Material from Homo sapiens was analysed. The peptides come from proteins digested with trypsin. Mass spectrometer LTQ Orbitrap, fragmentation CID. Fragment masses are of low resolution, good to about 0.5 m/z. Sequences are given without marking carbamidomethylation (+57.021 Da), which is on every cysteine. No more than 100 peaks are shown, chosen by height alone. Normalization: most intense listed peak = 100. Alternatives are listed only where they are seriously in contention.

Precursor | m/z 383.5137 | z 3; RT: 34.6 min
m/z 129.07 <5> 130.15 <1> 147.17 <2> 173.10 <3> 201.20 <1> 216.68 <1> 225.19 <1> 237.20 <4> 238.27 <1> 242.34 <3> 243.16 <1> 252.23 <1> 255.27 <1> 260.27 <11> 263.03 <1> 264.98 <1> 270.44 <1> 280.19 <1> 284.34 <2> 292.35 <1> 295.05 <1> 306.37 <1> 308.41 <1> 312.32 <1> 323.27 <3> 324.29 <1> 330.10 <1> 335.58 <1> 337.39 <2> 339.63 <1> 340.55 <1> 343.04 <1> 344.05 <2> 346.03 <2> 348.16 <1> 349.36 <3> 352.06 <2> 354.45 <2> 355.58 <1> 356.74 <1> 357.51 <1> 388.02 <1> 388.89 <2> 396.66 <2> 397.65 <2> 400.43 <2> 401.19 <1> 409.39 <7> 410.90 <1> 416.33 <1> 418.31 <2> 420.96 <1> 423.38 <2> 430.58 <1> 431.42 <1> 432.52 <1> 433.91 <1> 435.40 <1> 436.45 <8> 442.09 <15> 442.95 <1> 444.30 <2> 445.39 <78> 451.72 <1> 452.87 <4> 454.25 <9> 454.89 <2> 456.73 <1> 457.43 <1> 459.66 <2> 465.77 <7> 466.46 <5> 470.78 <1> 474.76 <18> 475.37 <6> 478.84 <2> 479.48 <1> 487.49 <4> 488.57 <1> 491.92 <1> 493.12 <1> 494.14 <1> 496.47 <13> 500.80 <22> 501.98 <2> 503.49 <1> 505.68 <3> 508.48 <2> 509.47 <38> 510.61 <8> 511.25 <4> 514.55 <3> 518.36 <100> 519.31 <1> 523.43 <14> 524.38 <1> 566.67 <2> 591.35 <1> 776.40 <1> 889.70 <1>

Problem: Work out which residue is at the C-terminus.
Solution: Lysine, K.

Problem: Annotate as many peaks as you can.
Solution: b2 (173.10) | y2 or b3 (260.27) | b9-H2O++ or y8-H2O++ (436.45) | y8++ or b9++ (445.39) | b5 (475.37)

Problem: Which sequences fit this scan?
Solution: TASTNNEGNLK
Probability: 95%
Next best: none close

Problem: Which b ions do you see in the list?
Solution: b2 and b5.

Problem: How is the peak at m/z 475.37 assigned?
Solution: m/z 475.37 is assigned as b5, that is, the first 5 residues (TASTN), charge 1+.

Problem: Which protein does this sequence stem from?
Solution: Apolipoprotein B-100 (APOB, P04114), residues 3047 to 3057.